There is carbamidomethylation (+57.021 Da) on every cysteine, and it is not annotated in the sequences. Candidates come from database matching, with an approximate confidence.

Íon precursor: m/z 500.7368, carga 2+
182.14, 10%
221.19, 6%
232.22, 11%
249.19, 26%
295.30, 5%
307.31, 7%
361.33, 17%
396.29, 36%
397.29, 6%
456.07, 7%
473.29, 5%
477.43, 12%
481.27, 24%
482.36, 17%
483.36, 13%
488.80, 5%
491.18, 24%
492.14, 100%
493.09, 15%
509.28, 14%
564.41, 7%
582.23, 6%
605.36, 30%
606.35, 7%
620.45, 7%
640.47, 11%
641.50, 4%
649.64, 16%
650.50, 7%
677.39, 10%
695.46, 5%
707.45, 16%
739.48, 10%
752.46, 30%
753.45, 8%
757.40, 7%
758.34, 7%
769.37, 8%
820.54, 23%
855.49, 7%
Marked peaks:
mz,ion
232.22,y2
361.33,y3
605.36,y5
752.46,y6
249.19,b2
396.29,b3
509.28,b4
640.47,b5
769.37,b6
221.19,a2
492.14,precursor-18^2
397.29,b3 M+1
606.35,y5 M+1
641.50,b5 M+1
753.45,y6 M+1
ID: [Gln->pyro-Glu]-QHFIMEGR (0.99)
Molecular formula: C44H65N13O12S; Precursor error: -0.6 ppm; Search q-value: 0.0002

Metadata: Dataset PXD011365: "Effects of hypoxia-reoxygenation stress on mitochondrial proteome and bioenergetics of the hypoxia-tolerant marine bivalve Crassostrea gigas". The sample was obtained from Magallana gigas. Sample conditions: material: gill mitochondria; extract: phosphoprotein-enriched mitochondrial proteins. The peptides come from proteins digested with trypsin. Fragmentation method: CID. Fragments were measured at unit resolution, so match them within 0.5 m/z.